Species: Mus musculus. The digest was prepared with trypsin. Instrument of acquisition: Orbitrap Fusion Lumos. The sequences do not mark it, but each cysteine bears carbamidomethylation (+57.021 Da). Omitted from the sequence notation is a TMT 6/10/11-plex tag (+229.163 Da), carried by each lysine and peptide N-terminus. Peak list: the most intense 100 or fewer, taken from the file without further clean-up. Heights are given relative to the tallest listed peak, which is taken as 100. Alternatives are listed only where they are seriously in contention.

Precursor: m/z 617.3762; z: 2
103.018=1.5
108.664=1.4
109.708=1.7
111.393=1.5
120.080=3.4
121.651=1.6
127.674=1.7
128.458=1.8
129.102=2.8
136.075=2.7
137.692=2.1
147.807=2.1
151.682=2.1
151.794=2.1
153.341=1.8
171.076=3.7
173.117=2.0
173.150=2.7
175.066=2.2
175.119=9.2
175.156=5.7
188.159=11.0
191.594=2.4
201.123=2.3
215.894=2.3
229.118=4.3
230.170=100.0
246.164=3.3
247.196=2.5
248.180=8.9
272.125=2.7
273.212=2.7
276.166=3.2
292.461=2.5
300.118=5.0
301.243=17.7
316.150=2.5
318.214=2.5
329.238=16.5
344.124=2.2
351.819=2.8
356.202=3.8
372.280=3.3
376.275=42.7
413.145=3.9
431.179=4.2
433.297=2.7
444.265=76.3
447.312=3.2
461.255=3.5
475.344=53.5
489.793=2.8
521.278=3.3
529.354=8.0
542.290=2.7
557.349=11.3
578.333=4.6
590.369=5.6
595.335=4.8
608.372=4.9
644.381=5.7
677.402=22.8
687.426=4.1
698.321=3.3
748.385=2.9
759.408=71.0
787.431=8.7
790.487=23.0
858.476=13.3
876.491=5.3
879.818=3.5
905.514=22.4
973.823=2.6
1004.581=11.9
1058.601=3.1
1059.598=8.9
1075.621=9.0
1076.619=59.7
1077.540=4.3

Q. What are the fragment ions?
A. y1 = 376.275, y2 = 475.344, y3 = 590.369, y4 = 677.402, y5 = 790.487, y6 = 905.514, b1 = 329.238, b2 = 444.265, b3 = 557.349, b4 = 644.381, b5 = 759.408, b6 = 858.476, a1 = 301.243, a3 = 529.354, precursor-H2O++ = 608.372, IS internal = 201.123, DI internal = 229.118, DIS internal = 316.150, DISD internal = 431.179, intact tag = 230.170

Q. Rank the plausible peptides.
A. VDISDVK
ID confidence: 0.99